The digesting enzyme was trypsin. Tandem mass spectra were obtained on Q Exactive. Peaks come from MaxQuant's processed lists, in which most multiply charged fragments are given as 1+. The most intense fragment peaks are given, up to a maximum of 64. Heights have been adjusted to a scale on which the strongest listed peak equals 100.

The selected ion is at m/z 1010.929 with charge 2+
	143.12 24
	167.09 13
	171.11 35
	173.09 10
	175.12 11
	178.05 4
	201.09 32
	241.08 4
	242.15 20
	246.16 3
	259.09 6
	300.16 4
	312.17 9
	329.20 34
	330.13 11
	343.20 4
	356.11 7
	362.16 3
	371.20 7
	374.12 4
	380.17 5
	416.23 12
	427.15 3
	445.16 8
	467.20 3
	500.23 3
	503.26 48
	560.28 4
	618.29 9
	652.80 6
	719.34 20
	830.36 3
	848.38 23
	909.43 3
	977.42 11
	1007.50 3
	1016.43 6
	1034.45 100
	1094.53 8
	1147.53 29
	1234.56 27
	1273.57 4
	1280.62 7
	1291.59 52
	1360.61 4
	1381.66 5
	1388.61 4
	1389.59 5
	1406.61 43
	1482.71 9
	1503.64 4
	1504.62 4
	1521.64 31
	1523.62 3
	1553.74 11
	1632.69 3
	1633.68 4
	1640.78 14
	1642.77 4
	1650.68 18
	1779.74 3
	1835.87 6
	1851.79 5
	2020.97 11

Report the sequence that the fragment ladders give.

Precursor record: m/z 1010.929 | charge 2+ | neutral mass 2019.843 Da.

Reading the y ions from the C-terminus, with water plus a proton (19.018) as the start:
y1 175.12: +156.10 = R
y3 329.20: +154.08 = maybe G + P; order not shown
y4 416.23: +87.03 = S
y5 503.26: +87.03 = S
y6 618.29: +115.03 = D
y7 719.34: +101.05 = T
y8 848.38: +129.04 = E
y9 977.42: +129.04 = E
y10 1034.45: +57.03 = G
y11 1147.53: +113.08 = L/I
y12 1234.56: +87.03 = S
y13 1291.59: +57.03 = G
y14 1406.61: +115.02 = maybe D
y15 1521.64: +115.03 = D
y16 1650.68: +129.04 = E
y17 1779.74: +129.06 = E
Between the last y ion and the whole peptide (MH+): 241.11 = residues not identified by this step

b ladder, starting at 1.007 for a proton, read from the N-terminus:
b2 171.11: +170.10 = maybe A + V, or G + L/I; order not shown
b3 242.15: +71.04 = A
b4 371.20: +129.05 = E
b5 500.23: +129.03 = E

Sequence with mass gaps: <gap 170.10>AEED<gap 115.02>GSLGEETDSS<gap 154.08>R. Read L as L or I.

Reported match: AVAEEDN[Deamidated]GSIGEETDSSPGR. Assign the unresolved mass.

170.10 = AV (calculated 170.106)
115.02 = N[Deamidated] (calculated 115.027)
154.08 = PG (calculated 154.074)
Total: 2019.851 Da calculated, 2019.843 Da from the precursor.

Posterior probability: 0.99
Annotation:
mz,ion
143.12,a2
171.11,b2
173.09,internal AE-CO
175.12,y1
201.09,internal AE
241.08,internal EE-H2O
242.15,b3
259.09,internal EE
300.16,internal VAE
312.17,y3-NH3
329.20,y3
330.13,internal AEE
343.20,a4
356.11,internal EED-H2O
371.20,b4
374.12,internal EED
416.23,y4
445.16,internal AEED
500.23,b5
503.26,y5
618.29,y6
719.34,y7
830.36,y8-H2O
848.38,y8
977.42,y9
1016.43,y10-H2O
1034.45,y10
1147.53,y11
1234.56,y12
1273.57,y13-H2O
1291.59,y13
1388.61,y14-H2O
1389.59,y14-NH3
1406.61,y14
1504.62,y15-NH3
1521.64,y15
1650.68,y16
1779.74,y17